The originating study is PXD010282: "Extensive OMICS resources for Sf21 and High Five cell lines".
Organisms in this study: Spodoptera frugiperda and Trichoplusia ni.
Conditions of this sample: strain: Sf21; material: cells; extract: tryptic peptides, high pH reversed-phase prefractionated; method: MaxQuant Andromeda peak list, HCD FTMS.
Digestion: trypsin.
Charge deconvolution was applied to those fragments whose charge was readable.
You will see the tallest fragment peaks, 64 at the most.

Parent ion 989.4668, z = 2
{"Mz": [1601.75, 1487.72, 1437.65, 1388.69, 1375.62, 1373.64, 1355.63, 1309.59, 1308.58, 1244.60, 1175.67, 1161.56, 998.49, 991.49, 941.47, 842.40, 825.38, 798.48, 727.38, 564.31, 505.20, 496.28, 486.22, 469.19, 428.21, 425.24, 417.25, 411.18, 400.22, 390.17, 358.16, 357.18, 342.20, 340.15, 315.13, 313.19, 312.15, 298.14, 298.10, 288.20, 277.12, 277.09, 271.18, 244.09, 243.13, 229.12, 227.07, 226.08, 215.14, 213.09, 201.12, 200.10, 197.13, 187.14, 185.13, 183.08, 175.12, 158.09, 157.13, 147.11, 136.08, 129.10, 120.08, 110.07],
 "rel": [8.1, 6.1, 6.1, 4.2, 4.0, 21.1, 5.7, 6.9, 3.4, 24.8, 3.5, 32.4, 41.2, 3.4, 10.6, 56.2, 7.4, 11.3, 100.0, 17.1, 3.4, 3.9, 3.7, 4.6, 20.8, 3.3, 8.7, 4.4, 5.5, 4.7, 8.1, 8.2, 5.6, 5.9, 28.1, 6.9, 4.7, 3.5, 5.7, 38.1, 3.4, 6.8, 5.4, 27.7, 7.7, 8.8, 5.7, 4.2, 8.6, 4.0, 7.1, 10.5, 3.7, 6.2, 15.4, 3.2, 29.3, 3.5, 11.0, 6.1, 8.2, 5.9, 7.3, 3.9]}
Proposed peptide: IAQDLEM[Oxidation]YGVN[Deamidated]YFEIR, very high, 99%
Formula: C89H132N20O29S
Monoisotopic mass: 1976.9190 Da
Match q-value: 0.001
Annotated peaks: {"imm F": 120.08, "imm Y": 136.08, "a_2": 157.13, "y_1-NH3": 158.09, "y_1": 175.12, "b_2": 185.13, "internal-AQ": 200.10, "internal-DL-CO": 201.12, "internal-LE-CO": 215.14, "internal-DL": 229.12, "internal-LE": 243.13, "internal-QD": 244.09, "y_2-NH3": 271.18, "internal-EM[Oxidation]": 277.09, "internal-FE": 277.12, "y_2": 288.20, "b_3": 313.19, "internal-AQD": 315.13, "internal-DLE-H2O": 340.15, "internal-QDL": 357.18, "internal-DLE": 358.16, "y_3-NH3": 400.22, "b_4-NH3": 411.18, "y_3": 417.25, "b_4": 428.21, "internal-QDLE": 486.22, "internal-DLEM[Oxidation]": 505.20, "y_4": 564.31, "y_5": 727.38, "y_6-NH3": 825.38, "y_6": 842.40, "y_7": 941.47, "y_8": 998.49, "y_9": 1161.56, "y_10-CH4SO": 1244.60, "y_11-CH4SO": 1373.64, "y_13-CH4SO": 1601.75}